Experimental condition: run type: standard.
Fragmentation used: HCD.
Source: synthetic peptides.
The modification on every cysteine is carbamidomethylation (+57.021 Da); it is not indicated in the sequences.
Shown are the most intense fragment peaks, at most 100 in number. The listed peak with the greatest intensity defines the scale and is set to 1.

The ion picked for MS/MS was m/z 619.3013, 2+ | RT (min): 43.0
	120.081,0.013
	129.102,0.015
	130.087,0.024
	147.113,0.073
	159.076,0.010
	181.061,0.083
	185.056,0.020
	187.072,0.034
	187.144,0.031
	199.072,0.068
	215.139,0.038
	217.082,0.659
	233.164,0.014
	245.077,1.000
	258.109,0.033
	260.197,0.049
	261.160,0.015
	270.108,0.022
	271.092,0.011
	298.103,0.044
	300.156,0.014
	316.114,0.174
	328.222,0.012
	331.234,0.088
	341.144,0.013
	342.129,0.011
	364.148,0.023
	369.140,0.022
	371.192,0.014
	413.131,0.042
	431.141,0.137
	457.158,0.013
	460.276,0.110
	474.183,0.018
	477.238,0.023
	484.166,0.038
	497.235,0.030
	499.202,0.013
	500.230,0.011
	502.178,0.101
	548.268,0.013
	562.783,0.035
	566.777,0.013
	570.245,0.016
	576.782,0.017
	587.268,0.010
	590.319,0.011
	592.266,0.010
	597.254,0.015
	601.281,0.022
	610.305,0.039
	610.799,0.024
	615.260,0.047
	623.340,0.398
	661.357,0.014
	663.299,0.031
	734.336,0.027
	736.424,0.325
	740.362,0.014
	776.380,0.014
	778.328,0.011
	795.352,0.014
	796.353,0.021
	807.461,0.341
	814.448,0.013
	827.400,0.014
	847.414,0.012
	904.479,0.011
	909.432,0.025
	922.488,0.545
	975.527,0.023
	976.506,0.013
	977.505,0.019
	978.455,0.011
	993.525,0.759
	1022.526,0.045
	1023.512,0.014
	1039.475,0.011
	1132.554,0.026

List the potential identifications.
DEADALYEALK, 0.99

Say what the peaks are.
y1-H2O	129.102
y1-NH3	130.087
y1	147.113
AD-CO internal	159.076
AD internal	187.072
a2	217.082
b2	245.077
ADA internal	258.109
y2	260.197
b3-H2O	298.103
DAL internal	300.156
b3	316.114
y3	331.234
YEA internal	364.148
ADAL internal	371.192
b4-H2O	413.131
b4	431.141
y4	460.276
a5	474.183
ALYE internal	477.238
b5-H2O	484.166
b5	502.178
a6	587.268
b6-H2O	597.254
b6	615.260
y5	623.340
y6	736.424
b7	778.328
y7	807.461
y8-H2O	904.479
y8	922.488
y9-NH3	976.506
y9	993.525

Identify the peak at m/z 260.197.
At m/z 260.197: y2, corresponding to the last 2 residues (LK), charge 1+.

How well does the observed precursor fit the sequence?
The m/z calculates to 619.3010, so the error is +0.5 ppm.